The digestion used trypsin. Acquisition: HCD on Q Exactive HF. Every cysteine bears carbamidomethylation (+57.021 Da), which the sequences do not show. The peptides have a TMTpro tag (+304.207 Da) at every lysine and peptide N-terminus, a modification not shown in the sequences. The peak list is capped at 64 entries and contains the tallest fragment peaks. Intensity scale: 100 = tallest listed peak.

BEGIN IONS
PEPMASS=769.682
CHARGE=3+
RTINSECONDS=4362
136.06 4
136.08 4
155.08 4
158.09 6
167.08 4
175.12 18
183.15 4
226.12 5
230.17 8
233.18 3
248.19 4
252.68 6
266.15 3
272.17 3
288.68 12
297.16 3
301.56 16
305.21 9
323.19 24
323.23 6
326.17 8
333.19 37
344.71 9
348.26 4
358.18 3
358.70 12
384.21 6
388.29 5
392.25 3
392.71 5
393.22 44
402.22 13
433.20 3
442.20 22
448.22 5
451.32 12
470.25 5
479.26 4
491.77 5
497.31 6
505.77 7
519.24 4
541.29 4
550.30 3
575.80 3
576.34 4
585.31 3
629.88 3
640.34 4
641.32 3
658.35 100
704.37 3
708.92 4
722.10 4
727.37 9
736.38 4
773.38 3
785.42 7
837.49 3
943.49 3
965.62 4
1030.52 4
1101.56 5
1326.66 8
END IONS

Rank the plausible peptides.
- RDS[Phospho]AS[Phospho]PGAASGLDPLDSAR, confident, 99%

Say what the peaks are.
175.12 = y1 +R, 333.19 = y3 +SA, 448.22 = y4 +D, 658.35 = y6 +PL, 773.38 = y7 +D, 943.49 = y9 +GL, 1030.52 = y10 +S, 1101.56 = y11 +A, 1326.66 = y14 +PGA, 576.34 = b2 +RD, 288.68 = b2^2, 158.09 = y1-NH3, 640.34 = y6-H2O, 641.32 = y6-NH3, 323.19 = b3-H3PO4^2, 358.70 = b4-H3PO4^2, 442.20 = b5-H3PO4^2, 519.24 = b7-H3PO4^2, 155.08 = internal PG, 226.12 = internal PGA, 297.16 = internal PGAA, 326.17 = internal LDP, 305.21 = tag ion